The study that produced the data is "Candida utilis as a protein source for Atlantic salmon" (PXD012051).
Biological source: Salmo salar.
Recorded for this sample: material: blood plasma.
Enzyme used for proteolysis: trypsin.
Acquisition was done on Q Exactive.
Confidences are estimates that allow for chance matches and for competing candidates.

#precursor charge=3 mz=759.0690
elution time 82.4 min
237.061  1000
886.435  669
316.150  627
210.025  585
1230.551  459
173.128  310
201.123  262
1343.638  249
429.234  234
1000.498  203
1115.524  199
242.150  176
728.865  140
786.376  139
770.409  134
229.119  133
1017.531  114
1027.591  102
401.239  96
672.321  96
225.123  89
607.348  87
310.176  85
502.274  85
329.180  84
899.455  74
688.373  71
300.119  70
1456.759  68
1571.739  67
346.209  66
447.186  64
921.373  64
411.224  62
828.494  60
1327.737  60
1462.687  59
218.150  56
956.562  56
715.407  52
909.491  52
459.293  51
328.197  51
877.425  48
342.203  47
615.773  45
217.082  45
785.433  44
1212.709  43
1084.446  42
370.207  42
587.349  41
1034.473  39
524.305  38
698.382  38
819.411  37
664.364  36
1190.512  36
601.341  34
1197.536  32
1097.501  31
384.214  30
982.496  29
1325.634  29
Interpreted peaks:
y2-NH3	201.123
y2	218.150
b2-NH3	225.123
b2	242.150
y3-H2O	328.197
b3	329.180
y3	346.209
y4	459.293
y5	587.349
y12++	664.364
y6-NH3	698.382
y6	715.407
y14++	785.433
b7	819.411
y7	828.494
y16++	909.491
y8	956.562
y18++	1017.531
y9	1027.591
y11	1212.709
y12	1327.737
y13	1456.759
Best hit: IQSETFLEDGKAQLQQIQAK
Estimated confidence: 0.99
Mods: none | Elemental formula: C99H163N27O34 | Mass error: -0.2 ppm | Matched intensity: 20% | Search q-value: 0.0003 | Measured neutral mass: 2274.185 Da | Residues whose order the peaks leave open: I1-Q2, T5-F6, G10-K11, A19-K20